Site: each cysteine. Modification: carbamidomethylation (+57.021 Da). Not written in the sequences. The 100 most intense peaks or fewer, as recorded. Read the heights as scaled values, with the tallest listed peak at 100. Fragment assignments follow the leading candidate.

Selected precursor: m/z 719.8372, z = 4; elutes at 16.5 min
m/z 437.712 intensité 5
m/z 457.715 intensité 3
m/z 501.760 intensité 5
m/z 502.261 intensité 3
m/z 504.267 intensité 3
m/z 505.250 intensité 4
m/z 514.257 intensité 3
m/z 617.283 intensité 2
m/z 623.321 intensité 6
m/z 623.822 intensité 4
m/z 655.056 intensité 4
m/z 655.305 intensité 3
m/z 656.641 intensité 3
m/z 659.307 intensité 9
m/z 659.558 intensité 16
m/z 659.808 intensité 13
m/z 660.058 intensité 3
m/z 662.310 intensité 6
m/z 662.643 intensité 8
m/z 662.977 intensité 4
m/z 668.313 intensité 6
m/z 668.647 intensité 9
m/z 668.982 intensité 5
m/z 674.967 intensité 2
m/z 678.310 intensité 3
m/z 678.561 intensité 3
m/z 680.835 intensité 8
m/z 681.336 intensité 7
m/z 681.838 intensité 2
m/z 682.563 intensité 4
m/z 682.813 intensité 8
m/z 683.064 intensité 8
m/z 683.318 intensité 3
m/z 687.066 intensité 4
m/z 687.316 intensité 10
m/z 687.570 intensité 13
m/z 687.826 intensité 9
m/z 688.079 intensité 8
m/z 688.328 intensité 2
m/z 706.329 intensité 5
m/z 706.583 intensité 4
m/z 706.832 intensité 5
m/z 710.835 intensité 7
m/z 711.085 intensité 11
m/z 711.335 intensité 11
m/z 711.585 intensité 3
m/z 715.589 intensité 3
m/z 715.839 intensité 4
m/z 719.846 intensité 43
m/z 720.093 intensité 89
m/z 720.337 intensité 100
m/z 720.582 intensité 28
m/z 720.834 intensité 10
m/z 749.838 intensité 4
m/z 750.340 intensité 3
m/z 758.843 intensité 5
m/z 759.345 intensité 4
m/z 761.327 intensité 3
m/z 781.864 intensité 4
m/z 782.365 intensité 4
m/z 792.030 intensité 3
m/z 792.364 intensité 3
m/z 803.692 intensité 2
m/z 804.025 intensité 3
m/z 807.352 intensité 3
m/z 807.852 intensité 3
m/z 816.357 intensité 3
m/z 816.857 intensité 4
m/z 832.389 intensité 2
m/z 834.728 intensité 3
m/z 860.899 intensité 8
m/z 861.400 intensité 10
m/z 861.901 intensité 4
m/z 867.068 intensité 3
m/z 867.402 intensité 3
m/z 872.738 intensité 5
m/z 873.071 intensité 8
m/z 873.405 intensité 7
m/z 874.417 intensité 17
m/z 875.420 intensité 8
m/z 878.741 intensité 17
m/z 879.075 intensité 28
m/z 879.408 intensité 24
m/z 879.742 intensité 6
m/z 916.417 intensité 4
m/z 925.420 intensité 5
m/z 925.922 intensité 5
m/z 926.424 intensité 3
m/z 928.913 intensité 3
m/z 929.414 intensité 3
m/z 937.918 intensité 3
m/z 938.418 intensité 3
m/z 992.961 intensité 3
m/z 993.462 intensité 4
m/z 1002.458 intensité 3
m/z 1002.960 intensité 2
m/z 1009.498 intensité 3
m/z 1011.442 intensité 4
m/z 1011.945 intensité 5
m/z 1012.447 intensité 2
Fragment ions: 504.267: y4, 706.329: y6 +SD, 874.417: y8 +PA, 437.712: y8²⁺, 501.760: y9²⁺ +K, 623.321: y11²⁺ +KD, 680.835: y12²⁺ +D, 781.864: y14²⁺ +SD, 832.389: y15²⁺ +T, 860.899: y16²⁺ +G, 925.420: y17²⁺ +E, 617.283: y17³⁺, 1011.442: y19²⁺ +GD, 803.692: y23³⁺, 878.741: y25³⁺ +PK, 659.307: y25⁴⁺, 514.257: b10²⁺, 758.843: b15²⁺, 816.357: b16²⁺ +D, 937.918: b18²⁺ +KD, 668.313: b19³⁺ +K, 872.738: b25³⁺, 1009.498: b10-H2O, 505.250: b10-H2O²⁺, 749.838: b15-H2O²⁺, 807.352: b16-H2O²⁺, 928.913: b18-H2O²⁺, 992.961: b19-H2O²⁺, 715.589: prec-NH3⁴⁺, 502.261: y9²⁺ M+1, 623.822: y11²⁺ M+1, 659.558: y25⁴⁺ M+1, 659.808: y25⁴⁺ M+2, 660.058: y25⁴⁺ M+3, 668.647: b19³⁺ M+1, 668.982: b19³⁺ M+2, 681.336: y12²⁺ M+1, 681.838: y12²⁺ M+2, 715.839: prec-NH3⁴⁺ M+1, 750.340: b15-H2O²⁺ M+1, 759.345: b15²⁺ M+1, 782.365: y14²⁺ M+1, 804.025: y23³⁺ M+1, 807.852: b16-H2O²⁺ M+1, 816.857: b16²⁺ M+1, 861.400: y16²⁺ M+1, 861.901: y16²⁺ M+2, 873.071: b25³⁺ M+1, 873.405: b25³⁺ M+2, 875.420: y8 M+1, 879.075: y25³⁺ M+1, 879.408: y25³⁺ M+2, 879.742: y25³⁺ M+3, 925.922: y17²⁺ M+1, 926.424: y17²⁺ M+2, 929.414: b18-H2O²⁺ M+1, 938.418: b18²⁺ M+1, 993.462: b19-H2O²⁺ M+1, 1011.945: y19²⁺ M+1, 1012.447: y19²⁺ M+2
Sequence: ELPKKGSDGDEGTSDDKDKPASDKDEL
Assignment confidence: 99%
Molecular formula: C117H190N32O52
Theoretical neutral mass: 2875.3207 Da
Precursor error: -0.3 ppm
Intensity explained: 45%
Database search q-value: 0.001
Organism: Chlamydomonas reinhardtii

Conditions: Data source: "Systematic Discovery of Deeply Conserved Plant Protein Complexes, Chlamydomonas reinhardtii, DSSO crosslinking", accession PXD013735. Species of origin: Chlamydomonas reinhardtii. Recorded for this sample: run type: fraction series; strain: UTEX 90; material: whole-cell native extract; treatment: DSSO crosslinking (0.5 mM, 1 hour); extract: size exclusion chromatography fraction of native extract; fraction: SEC fraction 15. The digest was prepared with chymotrypsin. These are CID spectra acquired on Orbitrap Fusion Lumos.